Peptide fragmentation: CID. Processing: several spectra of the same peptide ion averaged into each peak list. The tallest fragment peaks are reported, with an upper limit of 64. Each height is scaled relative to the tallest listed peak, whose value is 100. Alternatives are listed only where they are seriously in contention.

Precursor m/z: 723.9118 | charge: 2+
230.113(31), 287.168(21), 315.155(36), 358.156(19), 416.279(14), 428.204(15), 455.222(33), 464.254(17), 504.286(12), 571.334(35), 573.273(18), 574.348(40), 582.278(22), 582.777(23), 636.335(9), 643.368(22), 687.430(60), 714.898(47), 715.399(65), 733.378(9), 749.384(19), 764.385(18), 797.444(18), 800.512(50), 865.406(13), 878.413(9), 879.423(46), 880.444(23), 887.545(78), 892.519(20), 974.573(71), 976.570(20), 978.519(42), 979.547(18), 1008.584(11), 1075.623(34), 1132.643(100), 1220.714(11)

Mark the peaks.
416.279 is y_4+ | 574.348 is y_6+ | 687.430 is y_7+ | 800.512 is y_8+ | 887.545 is y_9+ | 974.573 is y_10+ | 1075.623 is y_11+ | 1132.643 is y_12+ | 643.368 is y_14-NH3++ | 455.222 is b_6-H2O+ | 714.898 is precursor-H2O++ | 230.113 is int. SAA | 715.399 is precursor-H2O++ isotope

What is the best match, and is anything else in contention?
GSGLGTSSILSAAVVK
Confidence in the match: 99%
Lower-ranked matches: none in contention

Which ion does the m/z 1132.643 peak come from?
The signal at m/z 1132.643 is annotated y_12+: the last 12 residues (GTSSILSAAVVK), charge 1+.

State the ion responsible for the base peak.
The peak at m/z 1132.643 is assigned to y_12+, which represents the last 12 residues (GTSSILSAAVVK), charge 1+.

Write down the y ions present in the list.
y4, y6, y7, y8, y9, y10, y11 and y12.